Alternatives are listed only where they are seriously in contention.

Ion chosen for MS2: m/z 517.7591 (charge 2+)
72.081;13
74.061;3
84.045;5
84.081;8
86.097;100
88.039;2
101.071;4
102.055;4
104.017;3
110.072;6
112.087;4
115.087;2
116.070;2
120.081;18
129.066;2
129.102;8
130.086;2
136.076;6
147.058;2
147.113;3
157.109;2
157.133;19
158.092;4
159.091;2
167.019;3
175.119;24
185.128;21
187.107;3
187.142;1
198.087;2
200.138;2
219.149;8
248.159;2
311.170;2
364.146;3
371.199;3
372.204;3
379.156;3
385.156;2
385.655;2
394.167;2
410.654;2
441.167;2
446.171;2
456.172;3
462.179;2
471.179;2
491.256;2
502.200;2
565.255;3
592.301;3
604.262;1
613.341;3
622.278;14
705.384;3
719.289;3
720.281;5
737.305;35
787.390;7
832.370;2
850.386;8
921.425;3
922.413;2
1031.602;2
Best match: IAIN[+0.9840]GSTSDR
How sure: firm
Close rivals: none found
Formula: C41H71N13O18
Monoisotopic mass: 1033.5040 Da
Backbone bonds with an ion: 6 of 9
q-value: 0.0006
Residues the ladder does not order: S6-D9
Labelled peaks:
immonium T 74.061
immonium L/I 86.097
immonium D 88.039
immonium R-NH3 112.087
y1-H2O 157.109
a2 157.133
y1-NH3 158.092
y1 175.119
b2 185.128
y5 565.255
y6-H2O 604.262
y6 622.278
y7-H2O 719.289
y7-NH3 720.281
y7 737.305
y8-H2O 832.370
y8 850.386
y9 921.425

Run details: Digestion: trypsin. Instrument: Q Exactive (fragmentation by HCD).